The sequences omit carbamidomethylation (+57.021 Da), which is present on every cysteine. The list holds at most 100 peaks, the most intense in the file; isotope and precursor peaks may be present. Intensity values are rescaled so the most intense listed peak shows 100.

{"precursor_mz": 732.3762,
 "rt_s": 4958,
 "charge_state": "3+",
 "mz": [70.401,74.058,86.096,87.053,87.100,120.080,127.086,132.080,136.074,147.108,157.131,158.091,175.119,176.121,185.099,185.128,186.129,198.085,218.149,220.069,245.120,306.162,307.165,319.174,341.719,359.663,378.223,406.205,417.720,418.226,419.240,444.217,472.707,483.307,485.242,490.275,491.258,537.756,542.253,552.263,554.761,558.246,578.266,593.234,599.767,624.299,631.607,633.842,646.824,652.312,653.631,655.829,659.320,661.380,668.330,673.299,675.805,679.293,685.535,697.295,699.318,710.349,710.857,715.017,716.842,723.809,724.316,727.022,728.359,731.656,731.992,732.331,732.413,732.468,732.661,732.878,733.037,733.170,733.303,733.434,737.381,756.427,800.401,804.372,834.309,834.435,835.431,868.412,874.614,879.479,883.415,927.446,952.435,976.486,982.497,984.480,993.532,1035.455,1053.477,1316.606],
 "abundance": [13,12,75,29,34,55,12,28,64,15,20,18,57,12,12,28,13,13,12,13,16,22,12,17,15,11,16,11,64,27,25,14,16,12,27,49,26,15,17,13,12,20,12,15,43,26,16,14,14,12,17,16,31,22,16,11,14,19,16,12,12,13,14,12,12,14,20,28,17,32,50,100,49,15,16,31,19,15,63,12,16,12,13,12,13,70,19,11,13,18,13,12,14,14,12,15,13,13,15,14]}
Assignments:
m/z 86.10: imm. L/I
m/z 120.08: imm. F
m/z 157.13: a2
m/z 158.09: y1-NH3
m/z 175.12: y1
m/z 176.12: y1 isotope
m/z 185.13: b2
m/z 306.16: y2
m/z 419.24: y3
m/z 490.28: y4
m/z 558.25: b7
m/z 646.82: y11-NH3++
m/z 661.38: y5
m/z 710.35: b9-H2O
m/z 728.36: b9
m/z 868.41: b11-H2O
m/z 879.48: y7
m/z 976.49: y8-NH3
m/z 993.53: y8
m/z 1316.61: b15
Best hit: IAGGSGDGIASTSQNFAK[Carbamyl]ALMR, probability 0.40; or something unlisted, probability 0.60
Neutral mass: 2194.107 Da

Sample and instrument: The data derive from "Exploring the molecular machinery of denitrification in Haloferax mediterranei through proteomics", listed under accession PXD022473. The specimen is from Haloferax mediterranei ATCC 33500. Proteins were proteolysed with trypsin. Peptides were fragmented with CID.